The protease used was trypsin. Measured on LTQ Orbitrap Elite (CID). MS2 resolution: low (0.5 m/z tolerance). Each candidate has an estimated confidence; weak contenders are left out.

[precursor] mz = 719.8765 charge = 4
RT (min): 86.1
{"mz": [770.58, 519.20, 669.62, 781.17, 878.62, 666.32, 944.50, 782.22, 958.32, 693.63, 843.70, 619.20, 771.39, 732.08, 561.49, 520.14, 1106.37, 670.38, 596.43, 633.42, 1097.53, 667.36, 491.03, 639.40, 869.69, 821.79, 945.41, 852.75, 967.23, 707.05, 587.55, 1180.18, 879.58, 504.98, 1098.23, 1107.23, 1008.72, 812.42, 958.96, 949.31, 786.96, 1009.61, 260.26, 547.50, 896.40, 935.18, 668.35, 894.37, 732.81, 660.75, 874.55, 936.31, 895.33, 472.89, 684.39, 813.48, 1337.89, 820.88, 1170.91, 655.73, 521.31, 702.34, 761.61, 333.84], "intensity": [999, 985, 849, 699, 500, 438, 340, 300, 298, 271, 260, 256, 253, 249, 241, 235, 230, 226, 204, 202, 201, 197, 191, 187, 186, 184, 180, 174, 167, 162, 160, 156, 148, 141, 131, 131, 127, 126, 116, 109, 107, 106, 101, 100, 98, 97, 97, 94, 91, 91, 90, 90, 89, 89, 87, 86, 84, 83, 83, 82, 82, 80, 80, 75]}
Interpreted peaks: 519.20 y4+ | 260.26 y4++ | 666.32 y5+ +F | 333.84 y5++ | 781.17 y6+ +D | 944.50 y7+ +Y | 472.89 y7++ | 770.58 y12++ | 820.88 y13++ +T | 878.62 y14++ +D | 935.18 y15++ +L | 1008.72 b9+ | 504.98 b9++ | 561.49 b10++ +L | 1337.89 b12+ +DT | 669.62 b12++ | 852.75 b15++ +PVK(ac) | 967.23 b17++ +TQ | 1106.37 b19++ +YD | 786.96 b20+++ +F | 843.70 b15-H2O++ | 520.14 y4+ M+1 | 667.36 y5+ M+1 | 782.22 y6+ M+1 | 945.41 y7+ M+1
Matches:
- LLDTPIKNLLDTPVK(ac)TQYDFPSC(cam)R (confidence 90%)
Chemical formula: C129H206N32O40S